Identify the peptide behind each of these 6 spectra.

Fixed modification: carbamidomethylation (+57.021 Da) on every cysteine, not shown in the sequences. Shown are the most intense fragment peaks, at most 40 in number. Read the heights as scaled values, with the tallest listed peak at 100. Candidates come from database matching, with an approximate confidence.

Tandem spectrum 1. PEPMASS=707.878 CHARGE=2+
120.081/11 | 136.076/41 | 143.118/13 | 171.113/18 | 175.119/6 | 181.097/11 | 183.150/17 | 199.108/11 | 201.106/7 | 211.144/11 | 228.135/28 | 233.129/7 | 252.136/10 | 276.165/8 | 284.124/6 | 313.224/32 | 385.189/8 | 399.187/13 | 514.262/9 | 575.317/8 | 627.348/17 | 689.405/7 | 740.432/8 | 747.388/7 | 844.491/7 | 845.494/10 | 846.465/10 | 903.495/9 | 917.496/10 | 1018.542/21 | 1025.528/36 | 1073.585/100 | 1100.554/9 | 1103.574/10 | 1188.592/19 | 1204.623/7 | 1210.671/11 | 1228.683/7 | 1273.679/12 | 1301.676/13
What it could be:
- ADPLTAVEQLTEK | very likely, 90%
Chemical formula: C61H103N15O23 | Monoisotopic mass: 1413.7351 Da | Order not fixed by the main ion series: A1-D2, E8-K13
What each peak is: y6 at 747.388, y7 at 846.465, y8 at 917.496, y9 at 1018.542, y11 at 1228.683, b3 at 284.124, y11-H2O at 1210.671

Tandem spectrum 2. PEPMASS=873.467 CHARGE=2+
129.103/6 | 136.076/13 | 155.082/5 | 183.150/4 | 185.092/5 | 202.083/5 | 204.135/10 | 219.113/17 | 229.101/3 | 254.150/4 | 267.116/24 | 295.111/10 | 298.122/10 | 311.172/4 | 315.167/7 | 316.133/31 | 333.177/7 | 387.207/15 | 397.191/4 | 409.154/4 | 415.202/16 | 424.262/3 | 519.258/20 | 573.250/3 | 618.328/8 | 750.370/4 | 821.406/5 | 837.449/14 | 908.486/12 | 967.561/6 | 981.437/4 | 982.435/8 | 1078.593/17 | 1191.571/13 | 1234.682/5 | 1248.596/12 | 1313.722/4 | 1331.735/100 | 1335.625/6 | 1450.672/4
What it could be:
- SPMVPGVGIAPTYTISR | very likely, 90%
Chemical formula: C78H128N20O23S | Monoisotopic mass: 1744.9182 Da | Order not fixed by the main ion series: S1-P2, G6-V7, G8-I9, P11-R17
What each peak is: y7 at 837.449, y8 at 908.486, y10 at 1078.593, y12 at 1234.682, y13 at 1331.735, b2 at 185.092, b3 at 316.133, b4 at 415.202, y13-H2O at 1313.722, b3-H2O at 298.122, b4-H2O at 397.191, a4 at 387.207, int(PG) at 155.082, int(PM) at 229.101, int(VPG) at 254.150, int(PGVG) at 311.172, imm. Y at 136.076

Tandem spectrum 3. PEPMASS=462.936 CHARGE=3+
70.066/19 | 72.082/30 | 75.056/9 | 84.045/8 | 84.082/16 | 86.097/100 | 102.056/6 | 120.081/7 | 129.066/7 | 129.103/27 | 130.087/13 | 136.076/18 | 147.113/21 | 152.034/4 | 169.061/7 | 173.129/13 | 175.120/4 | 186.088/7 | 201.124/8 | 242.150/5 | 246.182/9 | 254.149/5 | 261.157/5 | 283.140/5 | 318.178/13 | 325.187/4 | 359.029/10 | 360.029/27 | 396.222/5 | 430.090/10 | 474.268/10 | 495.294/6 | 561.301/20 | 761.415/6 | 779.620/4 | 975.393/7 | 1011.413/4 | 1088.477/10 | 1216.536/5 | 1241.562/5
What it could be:
- AGLATVLSISGVGNK | near certain, 99%
Chemical formula: C60H107N17O20 | Monoisotopic mass: 1385.7878 Da | Order not fixed by the main ion series: A1-G2, A4-L7, S8-I9, G11-V12
What each peak is: y1 at 147.113, y2 at 261.157, y3 at 318.178, y5 at 474.268, y6 at 561.301, y8 at 761.415, b2 at 129.066, b3 at 242.150, y1-H2O at 129.103, y1-NH3 at 130.087, b5-H2O at 396.222, b6-H2O at 495.294, int(TV-CO) at 173.129, int(TV) at 201.124, imm. V at 72.082, imm. K-NH3 at 84.082, imm. L/I at 86.097

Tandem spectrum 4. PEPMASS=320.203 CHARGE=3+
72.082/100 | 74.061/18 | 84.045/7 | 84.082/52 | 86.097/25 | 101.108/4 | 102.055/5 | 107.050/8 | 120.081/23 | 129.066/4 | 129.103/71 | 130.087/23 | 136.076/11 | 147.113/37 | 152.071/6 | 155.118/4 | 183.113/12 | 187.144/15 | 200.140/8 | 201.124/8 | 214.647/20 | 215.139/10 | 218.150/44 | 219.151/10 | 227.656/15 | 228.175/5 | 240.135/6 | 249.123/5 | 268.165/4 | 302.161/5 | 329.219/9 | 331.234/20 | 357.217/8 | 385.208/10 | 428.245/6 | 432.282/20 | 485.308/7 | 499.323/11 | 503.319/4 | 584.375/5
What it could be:
- VKEVATLAK | near certain, 99%
Chemical formula: C43H79N11O13 | Monoisotopic mass: 957.5859 Da | Order not fixed by the main ion series: V1-K2
What each peak is: y1 at 147.113, y1++ at 74.061, y2 at 218.150, y3 at 331.234, y4 at 432.282, y5 at 503.319, b2 at 228.175, b3 at 357.217, y1-H2O at 129.103, y1-NH3 at 130.087, y2-H2O at 200.140, y2-NH3 at 201.124, y5-H2O at 485.308, y6-H2O at 584.375, a3 at 329.219, int(TL-CO) at 187.144, int(TL) at 215.139, imm. V at 72.082, imm. E-H2O at 84.045, imm. K-NH3 at 84.082, imm. L/I at 86.097, imm. K at 101.108, imm. E at 102.055

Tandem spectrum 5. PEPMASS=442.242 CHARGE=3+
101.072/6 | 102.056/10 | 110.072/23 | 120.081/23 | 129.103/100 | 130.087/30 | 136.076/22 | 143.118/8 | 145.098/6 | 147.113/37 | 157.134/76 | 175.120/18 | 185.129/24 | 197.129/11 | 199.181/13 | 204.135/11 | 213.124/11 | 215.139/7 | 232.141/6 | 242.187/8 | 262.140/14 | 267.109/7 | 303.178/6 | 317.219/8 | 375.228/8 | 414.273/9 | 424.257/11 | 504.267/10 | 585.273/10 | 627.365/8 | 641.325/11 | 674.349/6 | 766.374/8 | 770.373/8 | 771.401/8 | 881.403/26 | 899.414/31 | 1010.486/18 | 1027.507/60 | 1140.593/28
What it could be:
- ALIKEEHELDK | near certain, 99%
Chemical formula: C58H97N15O20 | Monoisotopic mass: 1323.7034 Da | Order not fixed by the main ion series: A1-L2
What each peak is: y1 at 147.113, y2 at 262.140, y3 at 375.228, y4 at 504.267, y5 at 641.325, y6 at 770.373, y7 at 899.414, y8 at 1027.507, y9 at 1140.593, b2 at 185.129, y1-H2O at 129.103, y1-NH3 at 130.087, y7-H2O at 881.403, y8-NH3 at 1010.486, a2 at 157.134, int(IK) at 242.187, int(EH) at 267.109, imm. E at 102.056, imm. H at 110.072

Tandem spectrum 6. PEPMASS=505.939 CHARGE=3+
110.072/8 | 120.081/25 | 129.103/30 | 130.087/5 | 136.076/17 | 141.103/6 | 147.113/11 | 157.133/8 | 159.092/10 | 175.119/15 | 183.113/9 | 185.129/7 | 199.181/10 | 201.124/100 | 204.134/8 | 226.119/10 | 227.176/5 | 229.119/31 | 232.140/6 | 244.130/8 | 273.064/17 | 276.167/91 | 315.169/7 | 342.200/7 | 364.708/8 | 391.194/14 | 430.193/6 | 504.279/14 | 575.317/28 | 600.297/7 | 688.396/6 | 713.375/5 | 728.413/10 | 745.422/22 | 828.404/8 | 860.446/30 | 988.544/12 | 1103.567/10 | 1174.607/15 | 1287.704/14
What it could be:
- DLLADKDGLALDTR | near certain, 99%
Chemical formula: C64H110N18O24 | Monoisotopic mass: 1514.7940 Da | Order not fixed by the main ion series: D1-L2
What each peak is: y1 at 175.119, y2 at 276.167, y3 at 391.194, y4 at 504.279, y5 at 575.317, y6 at 688.396, y7 at 745.422, y8 at 860.446, y9 at 988.544, y10 at 1103.567, y11 at 1174.607, y12 at 1287.704, b2 at 229.119, b3 at 342.200, b8 at 828.404, y4-NH3++ at 244.130, a2 at 201.124, int(LA-CO) at 157.133, int(LA) at 185.129, int(LL-CO) at 199.181, int(LL) at 227.176, int(ADK) at 315.169, int(ADKD) at 430.193

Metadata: The biological material was derived from Sordaria macrospora. The study establishes TurboID-based proximity labeling (BioID) in the filamentous fungus Sordaria macrospora, using the STRIPAK complex interactor SCI1 as bait. Four biological replicates of a deletion strain complemented with SCI1-TurboID and four of a control strain expressing free TurboID were biotin-boosted, and biotinylated proteins were affinity-enriched and quantified label-free. The sample was digested using trypsin. The mass spectrometer was Q Exactive HF. Fragments with a clear isotope pattern were recalculated as singly charged ions.